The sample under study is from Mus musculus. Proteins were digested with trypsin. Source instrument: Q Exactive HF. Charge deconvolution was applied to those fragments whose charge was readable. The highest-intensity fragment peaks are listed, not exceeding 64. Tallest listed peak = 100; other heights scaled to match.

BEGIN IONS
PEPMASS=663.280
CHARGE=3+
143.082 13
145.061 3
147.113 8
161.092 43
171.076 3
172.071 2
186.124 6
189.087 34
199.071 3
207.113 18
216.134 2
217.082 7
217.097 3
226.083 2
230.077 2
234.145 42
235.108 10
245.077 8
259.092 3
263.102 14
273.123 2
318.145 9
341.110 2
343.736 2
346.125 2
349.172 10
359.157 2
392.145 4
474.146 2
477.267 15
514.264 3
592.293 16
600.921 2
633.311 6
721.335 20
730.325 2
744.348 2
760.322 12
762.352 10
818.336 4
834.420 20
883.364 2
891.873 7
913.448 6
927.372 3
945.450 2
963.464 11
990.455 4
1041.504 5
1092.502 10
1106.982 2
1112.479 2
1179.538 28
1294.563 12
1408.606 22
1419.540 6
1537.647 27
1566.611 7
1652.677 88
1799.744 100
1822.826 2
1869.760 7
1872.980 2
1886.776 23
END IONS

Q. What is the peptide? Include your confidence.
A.
* TSFDENDSEELEDKDSK (99%)

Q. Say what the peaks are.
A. 147.11: y1, 161.09: a2, 171.08: b2-18, 189.09: b2, 199.07: internal-SE-18, 207.11: internal-SF-28, 216.13: y2-18, 217.08: internal-SE, 217.10: internal-SF-18, 230.08: internal-ND, 234.15: y2, 235.11: internal-SF, 245.08: internal-DE, 259.09: internal-EE, 263.10: internal-FD, 318.15: b3-18, 346.13: internal-SEE, 349.17: y3, 359.16: internal-DKD, 392.15: internal-FDE, 474.15: internal-DEND, 477.27: y4, 592.29: y5, 721.34: y6, 760.32: y13-18^2, 818.34: y14-17^2, 834.42: y7, 945.45: y8-18, 963.46: y8, 1092.50: y9, 1179.54: y10, 1294.56: y11, 1408.61: y12, 1537.65: y13, 1652.68: y14, 1799.74: y15, 1869.76: y16-17, 1886.78: y16